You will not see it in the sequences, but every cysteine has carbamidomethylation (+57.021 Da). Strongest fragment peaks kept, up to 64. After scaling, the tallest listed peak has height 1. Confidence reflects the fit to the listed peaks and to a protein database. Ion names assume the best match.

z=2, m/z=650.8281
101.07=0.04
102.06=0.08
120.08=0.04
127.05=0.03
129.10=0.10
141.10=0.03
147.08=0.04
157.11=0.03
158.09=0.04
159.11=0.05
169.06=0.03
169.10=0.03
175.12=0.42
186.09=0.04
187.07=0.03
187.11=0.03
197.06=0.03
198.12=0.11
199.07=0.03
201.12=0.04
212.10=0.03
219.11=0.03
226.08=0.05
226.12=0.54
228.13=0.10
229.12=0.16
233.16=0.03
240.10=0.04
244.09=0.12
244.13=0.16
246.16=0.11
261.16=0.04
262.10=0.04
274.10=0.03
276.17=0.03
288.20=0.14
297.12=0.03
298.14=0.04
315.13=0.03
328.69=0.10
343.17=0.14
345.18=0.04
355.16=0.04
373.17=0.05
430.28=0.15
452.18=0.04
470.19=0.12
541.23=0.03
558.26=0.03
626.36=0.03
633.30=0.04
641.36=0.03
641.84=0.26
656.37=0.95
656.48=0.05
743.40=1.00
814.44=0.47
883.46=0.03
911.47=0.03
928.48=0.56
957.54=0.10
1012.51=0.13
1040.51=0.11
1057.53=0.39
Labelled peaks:
102.06  imm. E
127.05  b2-H2O
157.11  y1-H2O
158.09  y1-NH3
159.11  int. SV-CO
169.10  int. SV-H2O
175.12  y1
186.09  int. NA
187.11  int. SV
201.12  int. VE-CO
226.08  int. EN-H2O
226.12  b3-H2O
229.12  int. VE
244.09  int. EN
244.13  b3
246.16  y2
297.12  int. ENA-H2O
298.14  int. PEA
315.13  int. ENA
328.69  y6++
345.18  a4
355.16  b4-H2O
373.17  b4
430.28  y4
470.19  b5-NH3
541.23  b6-NH3
558.26  b6
656.37  y6
743.40  y7
814.44  y8
911.47  y9-NH3
928.48  y9
1040.51  y10-NH3
1057.53  y10
Likeliest peptide: GSVENASPEALAR [confident, 99%]
Elemental formula: C53H89N17O21; Calculated mass: 1299.6419 Da; Precursor error: -0.2 ppm; Share of listed intensity explained: 77%; Bonds covered: 8 of 12; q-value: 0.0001; Residues the ladder does not order: G1-V3, P8-E9, A10-L11

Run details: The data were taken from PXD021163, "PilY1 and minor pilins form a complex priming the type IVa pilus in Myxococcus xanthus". organism=Myxococcus xanthus DK 1622. Sample details: strain: DK1622 derivative. The proteins underwent trypsin digestion. Spectra from Q Exactive.